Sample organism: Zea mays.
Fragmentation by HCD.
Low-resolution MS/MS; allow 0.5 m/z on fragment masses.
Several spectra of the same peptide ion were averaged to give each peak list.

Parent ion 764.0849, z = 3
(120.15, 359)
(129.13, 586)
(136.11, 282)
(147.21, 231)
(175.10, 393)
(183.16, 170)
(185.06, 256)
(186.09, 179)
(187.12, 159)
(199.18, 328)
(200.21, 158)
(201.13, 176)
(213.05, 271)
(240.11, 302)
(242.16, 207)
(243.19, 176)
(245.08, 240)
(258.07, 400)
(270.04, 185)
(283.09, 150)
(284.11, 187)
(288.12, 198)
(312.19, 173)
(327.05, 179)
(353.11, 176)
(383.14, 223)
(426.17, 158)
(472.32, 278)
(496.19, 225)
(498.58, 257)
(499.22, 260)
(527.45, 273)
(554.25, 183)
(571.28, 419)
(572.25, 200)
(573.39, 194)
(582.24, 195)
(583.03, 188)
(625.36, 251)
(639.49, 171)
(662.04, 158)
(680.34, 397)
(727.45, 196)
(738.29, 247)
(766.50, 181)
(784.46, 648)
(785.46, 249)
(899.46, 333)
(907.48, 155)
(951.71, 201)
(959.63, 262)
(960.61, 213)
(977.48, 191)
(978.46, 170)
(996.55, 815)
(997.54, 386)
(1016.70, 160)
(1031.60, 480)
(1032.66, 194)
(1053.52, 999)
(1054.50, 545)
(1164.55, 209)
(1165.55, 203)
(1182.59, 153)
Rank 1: EQIGGKPDVALQ(+0.98)GPDGGVVAILR (prob. 0.99)
Mods: deamidation on Q12; Formula: C100H168N28O33; Monoisotopic mass: 2289.2329 Da; Backbone bonds with an ion: 12 of 22; Stretches of unproven order: E1-Q2, I3-L11, G17-V18
Peaks accounted for:
| m/z | ion |
|---|---|
| 175.10 | y1 |
| 201.13 | y3(2+) |
| 240.11 | b2-H2O |
| 258.07 | b2 |
| 288.12 | y2 |
| 353.11 | b3-H2O |
| 472.32 | y4 |
| 527.45 | y11(2+) |
| 571.28 | y5 |
| 572.25 | y5 M+1 |
| 727.45 | y7 |
| 766.50 | y8-H2O |
| 784.46 | y8 |
| 785.46 | y8 M+1 |
| 899.46 | y9 |
| 977.48 | b10-H2O |
| 996.55 | y10 |
| 997.54 | y10 M+1 |
| 1053.52 | y11 |
| 1054.50 | y11 M+1 |
| 1182.59 | y12 |